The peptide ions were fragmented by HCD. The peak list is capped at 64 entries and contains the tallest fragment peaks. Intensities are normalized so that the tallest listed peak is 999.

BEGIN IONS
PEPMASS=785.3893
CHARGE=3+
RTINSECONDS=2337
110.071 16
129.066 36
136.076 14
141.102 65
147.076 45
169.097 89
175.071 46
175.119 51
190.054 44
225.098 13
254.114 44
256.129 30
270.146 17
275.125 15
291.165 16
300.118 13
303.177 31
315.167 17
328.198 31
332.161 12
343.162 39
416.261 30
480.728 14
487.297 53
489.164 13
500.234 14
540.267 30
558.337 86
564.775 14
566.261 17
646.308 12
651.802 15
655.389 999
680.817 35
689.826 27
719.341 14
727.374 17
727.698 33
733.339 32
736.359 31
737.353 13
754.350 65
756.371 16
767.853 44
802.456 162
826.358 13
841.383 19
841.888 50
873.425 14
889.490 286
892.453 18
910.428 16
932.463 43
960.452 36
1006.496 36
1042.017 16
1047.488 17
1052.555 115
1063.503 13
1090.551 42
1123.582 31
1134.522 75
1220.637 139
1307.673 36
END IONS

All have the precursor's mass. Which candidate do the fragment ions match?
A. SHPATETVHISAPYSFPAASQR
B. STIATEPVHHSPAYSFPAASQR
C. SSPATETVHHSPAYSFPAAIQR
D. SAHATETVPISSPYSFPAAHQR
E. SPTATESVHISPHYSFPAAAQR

Which one? C, SSPATETVHHSPAYSFPAAIQR.

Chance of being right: 0.99
Labelled peaks:
- 110.071: immonium H
- 136.076: immonium Y
- 141.102: int. PA-CO
- 147.076: a2
- 169.097: int. PA
- 175.071: b2
- 175.119: y1
- 225.098: int. HS
- 254.114: b3-H2O
- 256.129: int. SPA
- 270.146: int. PAT
- 275.125: int. HH
- 303.177: y2
- 315.167: a4
- 328.198: y6++
- 332.161: int. PAY
- 343.162: b4
- 416.261: y3
- 487.297: y4
- 500.234: int. PATET
- 558.337: y5
- 566.261: int. PAYSF
- 651.802: b13++
- 655.389: y6
- 733.339: b14++
- 767.853: b15-H2O++
- 802.456: y7
- 841.383: b16-H2O++
- 889.490: y8
- 910.428: b9
- 1006.496: y18++
- 1042.017: y19++
- 1047.488: b10
- 1052.555: y9
- 1090.551: y20++
- 1123.582: y10
- 1134.522: b11
- 1220.637: y11
- 1307.673: y12